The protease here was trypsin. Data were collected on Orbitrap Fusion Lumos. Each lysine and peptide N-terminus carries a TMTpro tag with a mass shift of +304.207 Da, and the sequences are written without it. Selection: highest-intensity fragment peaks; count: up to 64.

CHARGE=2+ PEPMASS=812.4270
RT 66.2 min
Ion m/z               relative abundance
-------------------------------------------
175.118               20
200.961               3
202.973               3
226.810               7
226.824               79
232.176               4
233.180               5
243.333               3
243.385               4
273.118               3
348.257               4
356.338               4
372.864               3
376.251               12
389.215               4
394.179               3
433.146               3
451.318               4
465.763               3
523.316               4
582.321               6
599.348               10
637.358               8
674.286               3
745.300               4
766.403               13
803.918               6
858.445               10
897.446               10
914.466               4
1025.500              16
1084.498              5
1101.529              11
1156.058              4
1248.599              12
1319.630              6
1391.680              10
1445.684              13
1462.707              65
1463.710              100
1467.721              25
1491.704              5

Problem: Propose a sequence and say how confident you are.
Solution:
1. AFNEMQPIVDR | 0.99

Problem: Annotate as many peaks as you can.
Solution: 175.118 y1, 273.118 y2-NH3, 348.257 a1, 376.251 b1, 389.215 y3, 523.316 b2, 582.321 y5-NH3, 599.348 y5, 637.358 b3, 766.403 b4, 803.918 p-NH3²⁺, 858.445 y7, 897.446 b5, 1025.500 b6, 1084.498 y9-NH3, 1101.529 y9, 1248.599 y10